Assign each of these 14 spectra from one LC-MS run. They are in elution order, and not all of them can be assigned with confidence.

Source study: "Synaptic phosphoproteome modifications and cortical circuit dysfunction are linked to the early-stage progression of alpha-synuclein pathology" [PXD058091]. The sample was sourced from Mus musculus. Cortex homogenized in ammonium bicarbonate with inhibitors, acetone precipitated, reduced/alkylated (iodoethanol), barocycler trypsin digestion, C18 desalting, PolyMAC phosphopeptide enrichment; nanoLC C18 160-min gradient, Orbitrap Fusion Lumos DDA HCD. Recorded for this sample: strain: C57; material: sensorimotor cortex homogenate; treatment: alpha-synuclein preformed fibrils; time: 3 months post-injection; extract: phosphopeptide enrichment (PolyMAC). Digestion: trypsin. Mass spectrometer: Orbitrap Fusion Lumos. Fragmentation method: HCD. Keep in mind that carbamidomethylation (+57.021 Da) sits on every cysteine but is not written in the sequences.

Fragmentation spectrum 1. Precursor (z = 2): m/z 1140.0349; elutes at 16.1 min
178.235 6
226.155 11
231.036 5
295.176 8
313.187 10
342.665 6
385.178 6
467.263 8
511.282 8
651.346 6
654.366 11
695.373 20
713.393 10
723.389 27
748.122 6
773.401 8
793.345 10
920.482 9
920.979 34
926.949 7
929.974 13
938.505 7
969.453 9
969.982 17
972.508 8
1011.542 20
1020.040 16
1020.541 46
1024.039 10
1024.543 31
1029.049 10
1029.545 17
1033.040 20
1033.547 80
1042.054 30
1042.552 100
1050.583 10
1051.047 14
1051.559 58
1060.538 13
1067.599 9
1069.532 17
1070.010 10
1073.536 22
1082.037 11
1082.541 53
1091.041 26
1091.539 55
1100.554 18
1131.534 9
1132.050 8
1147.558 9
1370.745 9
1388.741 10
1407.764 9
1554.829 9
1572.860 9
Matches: {"AQGQIRS[Phospho]PTKTHTPSPTS[Phospho]PK": "speculative, 30%", "AQGQIRSPTKTHT[Phospho]PSPTS[Phospho]PK": "speculative, 30%", "AQGQIRSPTKT[Phospho]HTPSPTS[Phospho]PK": "speculative, 5%", "AQGQIRS[Phospho]PTKTHTPS[Phospho]PTSPK": "speculative, 5%", "something else": "speculative, 30%"}
The doubt is over which residue is modified.
Labelled peaks, assuming the first:
  793.345 y7
  385.178 b4
  654.366 b6
  1147.558 b10
  226.155 y2-H2O
  313.187 y3-H3PO4
  511.282 y5-H3PO4
  695.373 y7-H3PO4
  723.389 b7-H3PO4
  1388.741 b13-H3PO4
  969.453 b18-H3PO4^2+
  1091.041 p-H3PO4^2+
  1131.534 p-NH3^2+
  1091.539 p-H3PO4^2+ 13C

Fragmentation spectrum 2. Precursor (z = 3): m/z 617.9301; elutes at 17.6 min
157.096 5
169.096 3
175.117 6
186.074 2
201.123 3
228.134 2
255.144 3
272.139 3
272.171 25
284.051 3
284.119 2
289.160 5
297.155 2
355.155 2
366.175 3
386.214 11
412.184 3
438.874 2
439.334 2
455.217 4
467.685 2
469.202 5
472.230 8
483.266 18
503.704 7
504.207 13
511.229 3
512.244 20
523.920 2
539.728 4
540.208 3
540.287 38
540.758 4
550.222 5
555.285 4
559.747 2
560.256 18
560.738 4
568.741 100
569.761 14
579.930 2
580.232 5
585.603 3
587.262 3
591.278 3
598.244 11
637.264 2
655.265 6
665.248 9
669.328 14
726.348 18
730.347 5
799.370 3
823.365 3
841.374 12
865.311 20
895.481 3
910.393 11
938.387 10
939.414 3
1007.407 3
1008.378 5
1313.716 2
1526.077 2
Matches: {"DVTNLTVGGFT[Phospho]PMS[Phospho]PR": "tentative, 40%", "DVTNLT[Phospho]VGGFTPMS[Phospho]PR": "speculative, 15%", "S[Phospho]SSFGRNERDNYSPR": "speculative, 10%", "something else": "speculative, 35%"}
Labelled peaks, assuming the first:
  175.117 y1
  272.171 y2
  655.265 y11^2+
  255.144 y2-NH3
  472.230 y4-H3PO4
  412.184 b4-H2O

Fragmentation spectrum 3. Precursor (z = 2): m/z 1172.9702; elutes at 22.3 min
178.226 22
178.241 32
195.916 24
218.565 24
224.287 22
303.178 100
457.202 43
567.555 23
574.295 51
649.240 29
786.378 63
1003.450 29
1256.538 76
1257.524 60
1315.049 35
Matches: {"SSSSVSPSSNAPGSCS[Phospho]PDGVDQR": "tentative, 50%", "SSSSVSPSSNAPGS[Phospho]CSPDGVDQR": "speculative, 10%", "something else": "tentative, 40%"}
The doubt is over which residue is modified.
Labelled peaks, assuming the first:
  303.178 y2
  574.295 y5
  786.378 y7
  1256.538 y12-H3PO4
  457.202 internal PSSNA

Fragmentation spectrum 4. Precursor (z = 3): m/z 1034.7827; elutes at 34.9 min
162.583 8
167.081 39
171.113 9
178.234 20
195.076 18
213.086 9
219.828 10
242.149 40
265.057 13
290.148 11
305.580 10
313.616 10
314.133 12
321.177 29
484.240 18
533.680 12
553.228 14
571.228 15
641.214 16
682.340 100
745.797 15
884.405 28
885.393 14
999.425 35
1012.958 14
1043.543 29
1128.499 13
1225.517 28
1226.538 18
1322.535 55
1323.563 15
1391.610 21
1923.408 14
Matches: {"IQVSSEKEAAPDTGAEPS[Phospho]PEDSDPTYSSK": "good, 90%"}
Mass error: +0.8 ppm
Share of listed intensity explained: 48%
Labelled peaks:
  321.177 y3
  484.240 y4
  682.340 y6
  884.405 y8
  999.425 y9
  1225.517 y11
  242.149 b2
  1043.543 b10
  213.086 internal PD
  265.057 internal PS[Phospho]
  314.133 internal PDT

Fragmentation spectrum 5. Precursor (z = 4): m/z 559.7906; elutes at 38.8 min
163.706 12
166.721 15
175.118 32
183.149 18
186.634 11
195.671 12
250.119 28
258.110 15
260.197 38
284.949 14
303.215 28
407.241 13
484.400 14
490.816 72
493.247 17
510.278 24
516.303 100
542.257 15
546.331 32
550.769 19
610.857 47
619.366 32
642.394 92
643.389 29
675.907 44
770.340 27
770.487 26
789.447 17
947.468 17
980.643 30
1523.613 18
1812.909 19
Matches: {"NYKSS[Phospho]PEIQEPIKPLEKR": "fair, 75%", "NYKS[Phospho]SPEIQEPIKPLEKR": "speculative, 10%", "NY[Phospho]KSSPEIQEPIKPLEKR": "speculative, 5%"}
The doubt is over which residue is modified.
Labelled peaks, assuming the first:
  175.118 y1
  303.215 y2
  642.394 y5
  770.487 y6
  490.816 y8^2+
  619.366 y10^2+
  675.907 y11^2+
  493.247 b4
  546.331 y9-H2O^2+
  610.857 y10-NH3^2+
  1812.909 y15-H2O
  250.119 a2
  258.110 internal QE

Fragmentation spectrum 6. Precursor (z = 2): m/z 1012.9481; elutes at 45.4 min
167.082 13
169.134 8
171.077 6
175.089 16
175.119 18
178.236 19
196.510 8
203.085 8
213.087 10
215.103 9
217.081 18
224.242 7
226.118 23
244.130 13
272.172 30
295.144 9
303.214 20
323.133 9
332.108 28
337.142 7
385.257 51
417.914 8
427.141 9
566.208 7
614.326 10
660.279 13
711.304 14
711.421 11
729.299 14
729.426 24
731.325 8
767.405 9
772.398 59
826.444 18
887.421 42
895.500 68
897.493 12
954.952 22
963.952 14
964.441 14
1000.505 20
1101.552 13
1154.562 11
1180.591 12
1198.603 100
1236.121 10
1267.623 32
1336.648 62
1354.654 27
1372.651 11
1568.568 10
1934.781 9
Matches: {"[Acetyl]-ATDDKSS[Phospho]PTLDSANDLPR": "firm, 99%"}
Mass error: +4.0 ppm
Share of listed intensity explained: 52%
Labelled peaks:
  175.119 y1
  272.172 y2
  385.257 y3
  614.326 y5
  772.398 y7
  887.421 y8
  1000.505 y9
  1101.552 y10
  1198.603 y11
  215.103 b2
  660.279 b6
  1180.591 y11-H2O
  1267.623 y12-H3PO4
  1354.654 y13-H3PO4
  427.141 b4-H2O
  729.299 b7-H3PO4
  963.952 p-H3PO4^2+
  217.081 internal TD
  244.130 internal DK
  332.108 internal TDD

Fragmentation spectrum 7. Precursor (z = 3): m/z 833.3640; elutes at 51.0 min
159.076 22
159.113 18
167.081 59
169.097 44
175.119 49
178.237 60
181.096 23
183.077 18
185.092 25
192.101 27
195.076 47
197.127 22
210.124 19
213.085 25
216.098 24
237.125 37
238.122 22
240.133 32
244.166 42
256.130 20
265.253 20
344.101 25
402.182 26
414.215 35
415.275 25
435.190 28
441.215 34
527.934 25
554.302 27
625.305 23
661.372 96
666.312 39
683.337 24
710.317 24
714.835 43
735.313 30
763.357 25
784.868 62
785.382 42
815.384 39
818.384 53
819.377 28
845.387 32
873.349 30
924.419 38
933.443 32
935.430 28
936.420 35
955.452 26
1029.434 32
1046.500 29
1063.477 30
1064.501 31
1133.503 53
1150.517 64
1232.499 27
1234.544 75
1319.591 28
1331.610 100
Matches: {"YT[Phospho]MSRSLDGASVSENHEIYMK": "tentative, 55%", "YTMS[Phospho]RSLDGASVSENHEIYMK": "speculative, 20%", "YTMSRS[Phospho]LDGASVSENHEIYMK": "speculative, 15%"}
The doubt is over which residue is modified.
Labelled peaks, assuming the first:
  441.215 y3
  554.302 y4
  683.337 y5
  1063.477 y8
  1150.517 y9
  625.305 y10^2+
  1029.434 b18^2+
  666.312 y5-NH3
  1133.503 y9-NH3
  1319.591 y11-NH3
  936.420 b8-H3PO4
  1064.501 b10-H3PO4
  216.098 internal GAS

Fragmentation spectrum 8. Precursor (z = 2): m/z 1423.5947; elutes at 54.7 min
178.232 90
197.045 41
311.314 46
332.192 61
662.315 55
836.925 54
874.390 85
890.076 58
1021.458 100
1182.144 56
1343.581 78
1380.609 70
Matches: {"M[Oxidation]GQAGSTISNS[Phospho]HAQPFDFPDDSQNAK": "speculative, 20%", "M[Oxidation]GQAGSTIS[Phospho]NSHAQPFDFPDDSQNAK": "speculative, 15%", "M[Oxidation]GQAGS[Phospho]TISNSHAQPFDFPDDSQNAK": "speculative, 15%", "M[Oxidation]GQAGST[Phospho]ISNSHAQPFDFPDDSQNAK": "speculative, 10%", "something else": "tentative, 40%"}
The doubt is over which residue is modified.
Labelled peaks, assuming the first:
  332.192 y3
  662.315 y6
  874.390 y8
  1021.458 y9
  1380.609 y12

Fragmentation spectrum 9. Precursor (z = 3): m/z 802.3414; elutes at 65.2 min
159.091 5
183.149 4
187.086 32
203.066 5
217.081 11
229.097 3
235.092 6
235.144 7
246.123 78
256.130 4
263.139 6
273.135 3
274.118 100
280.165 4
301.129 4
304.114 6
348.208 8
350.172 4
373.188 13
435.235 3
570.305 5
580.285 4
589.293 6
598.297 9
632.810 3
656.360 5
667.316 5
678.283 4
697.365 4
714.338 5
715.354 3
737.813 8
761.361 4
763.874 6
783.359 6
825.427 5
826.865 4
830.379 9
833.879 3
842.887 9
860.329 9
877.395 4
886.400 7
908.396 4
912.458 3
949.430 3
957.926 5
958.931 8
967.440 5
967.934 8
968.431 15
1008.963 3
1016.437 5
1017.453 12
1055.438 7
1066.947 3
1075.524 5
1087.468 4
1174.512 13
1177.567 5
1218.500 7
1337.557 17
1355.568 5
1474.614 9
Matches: {"SWVYSPLHYS[Phospho]ARPASDGESDT": "tentative, 55%", "SWVYSPLHYSARPAS[Phospho]DGESDT": "tentative, 40%"}
The doubt is over which residue is modified.
Labelled peaks, assuming the first:
  235.092 y2
  678.283 y18^3+
  274.118 b2
  373.188 b3
  949.430 b16^2+
  217.081 y2-H2O
  304.114 y3-H2O
  860.329 y9-H2O
  1016.437 y10-H2O
  1087.468 y11-H2O
  1174.512 y12-H3PO4
  1337.557 y13-H3PO4
  1474.614 y14-H3PO4
  737.813 y14-H3PO4^2+
  842.887 y16-H3PO4^2+
  886.400 y17-H3PO4^2+
  967.934 y18-H3PO4^2+
  1017.453 y19-H3PO4^2+
  715.354 b12-H3PO4^2+
  763.874 b13-H3PO4^2+
  246.123 a2
  203.066 internal SD
  235.144 internal VY-CO
  256.130 internal PAS
  263.139 internal VY
  273.135 internal HY-CO
  301.129 internal HY
  350.172 internal VYS
  435.235 internal SPLH
  159.091 Imm-W
  968.431 y18-H3PO4^2+ 13C

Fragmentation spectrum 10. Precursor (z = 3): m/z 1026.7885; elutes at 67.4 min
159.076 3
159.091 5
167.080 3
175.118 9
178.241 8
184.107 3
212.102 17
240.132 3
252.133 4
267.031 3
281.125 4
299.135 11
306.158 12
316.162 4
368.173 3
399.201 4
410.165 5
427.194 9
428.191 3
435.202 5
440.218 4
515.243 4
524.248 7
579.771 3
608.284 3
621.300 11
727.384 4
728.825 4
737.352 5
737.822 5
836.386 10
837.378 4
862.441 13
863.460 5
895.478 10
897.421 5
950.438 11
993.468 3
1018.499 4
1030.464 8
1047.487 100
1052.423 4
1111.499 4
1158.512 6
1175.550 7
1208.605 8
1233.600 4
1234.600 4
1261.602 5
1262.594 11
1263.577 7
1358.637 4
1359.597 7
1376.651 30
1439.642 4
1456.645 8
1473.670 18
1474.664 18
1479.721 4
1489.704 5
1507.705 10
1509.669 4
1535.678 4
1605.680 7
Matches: {"TGTWS[Phospho]PERGPPIDMPNSQPNSQSVEMR": "fair, 80%", "TGT[Phospho]WSPERGPPIDMPNSQPNSQSVEMR": "speculative, 20%"}
The doubt is over which residue is modified.
Labelled peaks, assuming the first:
  175.118 y1
  306.158 y2
  435.202 y3
  621.300 y5
  836.386 y7
  950.438 y8
  1047.487 y9
  524.248 y9^2+
  1175.550 y10
  1262.594 y11
  1473.670 y13
  737.352 y13^2+
  1233.600 y22^2+
  159.076 b2
  1052.423 b9
  1359.597 b12
  1474.664 b13
  737.822 b13^2+
  1605.680 b14
  1030.464 y9-NH3
  515.243 y9-H2O^2+
  1158.512 y10-NH3
  579.771 y10-NH3^2+
  1358.637 y12-H2O
  428.191 b4-H2O
  897.421 b8-H3PO4
  1376.651 b13-H3PO4
  1456.645 b13-H2O
  728.825 b13-H2O^2+
  1507.705 b14-H3PO4
  184.107 internal PN-CO
  212.102 internal PN
  252.133 internal GPP
  281.125 internal PNS-H2O
  299.135 internal PNS
  427.194 internal PNSQ
  159.091 Imm-W

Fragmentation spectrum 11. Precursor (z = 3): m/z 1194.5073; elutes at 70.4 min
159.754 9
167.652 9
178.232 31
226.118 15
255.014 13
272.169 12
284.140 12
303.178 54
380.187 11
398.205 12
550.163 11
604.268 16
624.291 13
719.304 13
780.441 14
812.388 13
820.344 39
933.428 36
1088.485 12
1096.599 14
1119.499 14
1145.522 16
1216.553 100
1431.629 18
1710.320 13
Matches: {"GKET[Phospho]PEPLVEEGPQS[Phospho]PEGESQPWLTDDADQR": "good, 85%", "GKET[Phospho]PEPLVEEGPQSPEGES[Phospho]QPWLTDDADQR": "speculative, 5%"}
The doubt is over which residue is modified.
Mass error: +2.2 ppm
Share of listed intensity explained: 66%
Labelled peaks, assuming the first:
  303.178 y2
  604.268 y5
  719.304 y6
  820.344 y7
  933.428 y8
  1119.499 y9
  1216.553 y10
  1431.629 y12
  398.205 b4-H3PO4
  624.291 b6-H3PO4
  226.118 internal PQ
  284.140 internal PW

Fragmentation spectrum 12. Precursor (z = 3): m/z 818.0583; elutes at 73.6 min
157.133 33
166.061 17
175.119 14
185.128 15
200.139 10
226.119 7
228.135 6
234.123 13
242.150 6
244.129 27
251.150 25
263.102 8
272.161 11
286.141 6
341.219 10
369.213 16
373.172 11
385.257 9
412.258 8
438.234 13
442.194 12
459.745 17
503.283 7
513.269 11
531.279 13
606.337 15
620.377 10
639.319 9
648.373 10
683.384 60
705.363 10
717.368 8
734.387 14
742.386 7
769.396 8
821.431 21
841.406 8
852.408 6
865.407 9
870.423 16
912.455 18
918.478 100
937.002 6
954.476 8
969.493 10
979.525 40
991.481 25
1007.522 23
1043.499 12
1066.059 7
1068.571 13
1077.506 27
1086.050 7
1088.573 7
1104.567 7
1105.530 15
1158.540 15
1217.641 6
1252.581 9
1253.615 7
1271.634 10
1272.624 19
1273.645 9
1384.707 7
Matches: {"ALFDYDKTKDS[Phospho]GLPSQGLNFR": "fair, 80%", "ALFDYDKT[Phospho]KDSGLPSQGLNFR": "speculative, 10%"}
The doubt is over which residue is modified.
Labelled peaks, assuming the first:
  175.119 y1
  606.337 y5
  734.387 y6
  821.431 y7
  918.478 y8
  459.745 y8^2+
  1088.573 y10
  185.128 b2
  717.368 y6-NH3
  1272.624 y12-H3PO4
  954.476 y17-H3PO4^2+
  157.133 a2

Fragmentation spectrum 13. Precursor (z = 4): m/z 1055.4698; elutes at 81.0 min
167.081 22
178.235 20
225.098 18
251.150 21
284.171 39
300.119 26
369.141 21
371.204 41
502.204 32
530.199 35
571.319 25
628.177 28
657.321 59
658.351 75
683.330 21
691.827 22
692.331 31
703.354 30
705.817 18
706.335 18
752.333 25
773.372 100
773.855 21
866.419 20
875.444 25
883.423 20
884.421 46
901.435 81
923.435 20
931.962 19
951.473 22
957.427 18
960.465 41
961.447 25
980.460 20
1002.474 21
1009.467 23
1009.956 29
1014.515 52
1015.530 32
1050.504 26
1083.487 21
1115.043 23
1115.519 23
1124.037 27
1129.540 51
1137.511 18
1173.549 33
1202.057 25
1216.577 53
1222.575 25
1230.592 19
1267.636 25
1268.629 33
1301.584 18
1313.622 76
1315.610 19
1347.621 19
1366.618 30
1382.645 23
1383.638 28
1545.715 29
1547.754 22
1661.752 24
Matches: {"QS[Phospho]PDHPTLGASVLHITENGPTEVDYS[Phospho]PSDIQDSSLSHK": "tentative, 50%", "QS[Phospho]PDHPTLGAS[Phospho]VLHITENGPTEVDYSPSDIQDSSLSHK": "speculative, 5%", "QS[Phospho]PDHPT[Phospho]LGASVLHITENGPTEVDYSPSDIQDSSLSHK": "speculative, 5%", "QSPDHPTLGAS[Phospho]VLHITENGPTEVDYS[Phospho]PSDIQDSSLSHK": "speculative, 5%", "something else": "speculative, 35%"}
The doubt is over which residue is modified.
Labelled peaks, assuming the first:
  284.171 y2
  371.204 y3
  571.319 y5
  658.351 y6
  773.372 y7
  901.435 y8
  1014.515 y9
  1129.540 y10
  1216.577 y11
  1313.622 y12
  657.321 y12^2+
  1383.638 b13
  692.331 b13^2+
  883.423 y8-H2O
  884.421 y8-NH3
  1382.645 y13-H3PO4
  691.827 y13-H3PO4^2+
  1545.715 y14-H3PO4
  628.177 b5-NH3
  1366.618 b13-NH3
  752.333 b14-NH3^2+
  923.435 b17-H2O^2+
  980.460 b18-H2O^2+
  1009.467 b19-NH3^2+
  1222.575 b23-NH3^2+
  225.098 internal SH
  251.150 internal LH
  300.119 internal PSD

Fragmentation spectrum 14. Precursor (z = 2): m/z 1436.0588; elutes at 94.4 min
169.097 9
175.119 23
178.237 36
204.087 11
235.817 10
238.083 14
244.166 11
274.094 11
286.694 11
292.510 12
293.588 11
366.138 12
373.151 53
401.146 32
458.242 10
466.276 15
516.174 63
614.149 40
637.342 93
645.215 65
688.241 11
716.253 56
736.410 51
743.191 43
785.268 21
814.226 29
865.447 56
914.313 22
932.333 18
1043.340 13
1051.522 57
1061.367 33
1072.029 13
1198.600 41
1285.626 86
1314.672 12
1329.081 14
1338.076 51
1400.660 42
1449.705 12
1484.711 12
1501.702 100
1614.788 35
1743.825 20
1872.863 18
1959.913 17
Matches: {"[Acetyl]-S[Phospho]GS[Phospho]YDEASEEITDSFWEVGNYKR": "speculative, 35%", "[Acetyl]-SGS[Phospho]Y[Phospho]DEASEEITDSFWEVGNYKR": "speculative, 35%", "[Acetyl]-S[Phospho]GSY[Phospho]DEASEEITDSFWEVGNYKR": "speculative, 25%"}
The doubt is over which residue is modified.
Labelled peaks, assuming the first:
  175.119 y1
  466.276 y3
  637.342 y5
  736.410 y6
  865.447 y7
  1051.522 y8
  1198.600 y9
  1285.626 y10
  1400.660 y11
  1501.702 y12
  1614.788 y13
  1743.825 y14
  1872.863 y15
  1959.913 y16
  614.149 b5-H3PO4
  743.191 b6-H3PO4
  814.226 b7-H3PO4